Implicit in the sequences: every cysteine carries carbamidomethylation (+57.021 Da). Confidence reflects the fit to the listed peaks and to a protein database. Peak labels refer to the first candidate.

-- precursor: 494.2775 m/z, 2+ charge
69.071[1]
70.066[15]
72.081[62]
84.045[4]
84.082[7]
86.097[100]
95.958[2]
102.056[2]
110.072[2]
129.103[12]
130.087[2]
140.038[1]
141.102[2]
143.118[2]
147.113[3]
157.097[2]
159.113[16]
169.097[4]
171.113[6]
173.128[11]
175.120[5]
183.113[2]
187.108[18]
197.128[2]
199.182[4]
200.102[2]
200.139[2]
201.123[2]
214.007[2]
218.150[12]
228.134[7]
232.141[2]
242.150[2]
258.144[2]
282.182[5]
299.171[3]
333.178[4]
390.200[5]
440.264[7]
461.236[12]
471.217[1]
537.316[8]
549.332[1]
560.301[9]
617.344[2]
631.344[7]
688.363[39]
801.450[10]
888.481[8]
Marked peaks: y1+ +K (147.11), y2+ +A (218.15), y3+ +D (333.18), y4+ +G (390.20), y5+ +A (461.24), y6+ +V (560.30), y7+ +A (631.34), y8+ +G (688.36), y9+ +I (801.45), y10+ +S (888.48), b2+ +VS (187.11), y1-H2O+ (129.10), y1-NH3+ (130.09), y2-H2O+ (200.14), y2-NH3+ (201.12), b2-H2O+ (169.10), b3-H2O+ (282.18), a2+ (159.11), internal IG-CO (143.12), internal IG (171.11), internal GAV (228.13), internal IGA (242.15), internal SIG (258.14), internal GAVA (299.17), imm(V) (72.08), imm(K-NH3) (84.08), imm(L/I) (86.10)
Call: VSIGAVAGDAK (high)
PTMs: none
Formula: C42H74N12O15
Mass error: +0.8 ppm
Protein match: Endo-alpha-N-acetylgalactosaminidase (F6W70_11765, A0AAD3ZXP0)
Residues: 1011-1021

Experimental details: Taxon: Microbacterium sp. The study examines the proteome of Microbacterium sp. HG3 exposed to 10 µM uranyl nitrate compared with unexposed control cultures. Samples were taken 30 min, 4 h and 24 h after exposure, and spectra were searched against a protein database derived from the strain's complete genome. Recorded for this sample: strain: HG3. Proteolytic enzyme: trypsin. The spectra were recorded on Q Exactive HF.